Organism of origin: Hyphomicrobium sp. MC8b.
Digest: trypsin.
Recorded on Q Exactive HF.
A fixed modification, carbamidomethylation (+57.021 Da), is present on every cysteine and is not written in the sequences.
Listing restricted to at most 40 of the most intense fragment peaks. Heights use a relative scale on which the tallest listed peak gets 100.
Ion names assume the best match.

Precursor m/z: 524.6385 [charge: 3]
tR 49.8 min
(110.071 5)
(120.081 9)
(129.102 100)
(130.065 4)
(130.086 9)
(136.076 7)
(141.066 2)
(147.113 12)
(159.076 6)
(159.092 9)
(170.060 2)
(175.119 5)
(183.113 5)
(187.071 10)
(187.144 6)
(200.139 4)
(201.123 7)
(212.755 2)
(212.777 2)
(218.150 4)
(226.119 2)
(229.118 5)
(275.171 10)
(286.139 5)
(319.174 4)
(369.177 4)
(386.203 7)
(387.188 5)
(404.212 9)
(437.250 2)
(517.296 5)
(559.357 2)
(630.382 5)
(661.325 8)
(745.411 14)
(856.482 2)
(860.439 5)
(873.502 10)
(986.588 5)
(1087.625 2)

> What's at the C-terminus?
K = lysine.

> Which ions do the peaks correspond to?
y1-H2O = 129.102; y7 = 745.411; y1 = 147.113; GE internal = 187.071; y3 = 275.171; y8 = 873.502; y1-NH3 = 130.086; y4 = 404.212; b3-H2O++ = 120.081; y2-NH3 = 201.123; b4 = 386.203; GE-CO internal = 159.076; b2-NH3 = 183.113; EV internal = 229.118; y9 = 986.588; y5 = 517.296; y6 = 630.382; GEV internal = 286.139; y4-NH3 = 387.188; b4-NH3 = 369.177; b2 = 200.139; y2 = 218.150; y10 = 1087.625; y8++ = 437.250; y8-NH3 = 856.482

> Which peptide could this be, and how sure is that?
1. AKGEVTIKDLIEGAK: 99%

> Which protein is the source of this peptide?
Histidine--tRNA ligase (hisS, A0A1I7NLC5, Hyphomicrobium facile), residues 431 to 445; number of other genes with the same peptide: 1.

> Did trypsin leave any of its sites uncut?
2, C-terminal to K2 and K8.

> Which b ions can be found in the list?
b2 and b4.